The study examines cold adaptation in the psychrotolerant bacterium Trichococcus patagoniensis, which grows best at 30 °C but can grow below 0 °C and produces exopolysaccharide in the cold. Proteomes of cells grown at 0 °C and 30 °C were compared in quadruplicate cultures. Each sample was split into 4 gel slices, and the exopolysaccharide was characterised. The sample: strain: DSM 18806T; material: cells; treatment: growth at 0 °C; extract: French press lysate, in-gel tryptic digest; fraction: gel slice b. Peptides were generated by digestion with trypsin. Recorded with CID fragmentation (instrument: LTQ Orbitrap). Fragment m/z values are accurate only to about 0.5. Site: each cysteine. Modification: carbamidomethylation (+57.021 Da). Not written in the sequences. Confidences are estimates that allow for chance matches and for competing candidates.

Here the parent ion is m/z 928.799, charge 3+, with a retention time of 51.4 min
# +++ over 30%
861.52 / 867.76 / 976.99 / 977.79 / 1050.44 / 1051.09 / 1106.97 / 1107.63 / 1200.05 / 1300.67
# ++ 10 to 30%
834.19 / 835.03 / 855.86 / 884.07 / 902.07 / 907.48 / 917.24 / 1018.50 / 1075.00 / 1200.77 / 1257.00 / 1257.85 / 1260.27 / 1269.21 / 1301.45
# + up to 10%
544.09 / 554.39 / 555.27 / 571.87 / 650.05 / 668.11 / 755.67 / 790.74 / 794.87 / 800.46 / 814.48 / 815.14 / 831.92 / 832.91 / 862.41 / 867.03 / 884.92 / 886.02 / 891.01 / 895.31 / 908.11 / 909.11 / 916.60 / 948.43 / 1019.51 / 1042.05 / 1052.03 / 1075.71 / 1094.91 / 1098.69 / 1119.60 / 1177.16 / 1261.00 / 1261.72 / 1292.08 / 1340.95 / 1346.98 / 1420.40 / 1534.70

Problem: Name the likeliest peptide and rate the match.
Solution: LASNWLM[Oxidation]GEVSAYLNSEKVELADTK (near certain)

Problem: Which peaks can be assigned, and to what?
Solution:
m/z 1106.97: y20^2+
m/z 976.99: y18^2+
m/z 1050.44: y19^2+
m/z 867.76: y23^3+ or b16-H2O^2+
m/z 1300.67: y23^2+
m/z 861.52: a8 or y23-H2O^3+
m/z 1200.05: y21^2+
m/z 1260.27: b23-H2O^2+
m/z 1269.21: b23^2+
m/z 884.07: y16^2+
m/z 1257.00: y22^2+
m/z 1018.50: b9
m/z 800.46: y21^3+
m/z 948.43: y17^2+
m/z 755.67: y13^2+
m/z 1019.51: b9 13C
m/z 814.48: b7-H2O
m/z 1534.70: b14-NH3
m/z 554.39: b5-H2O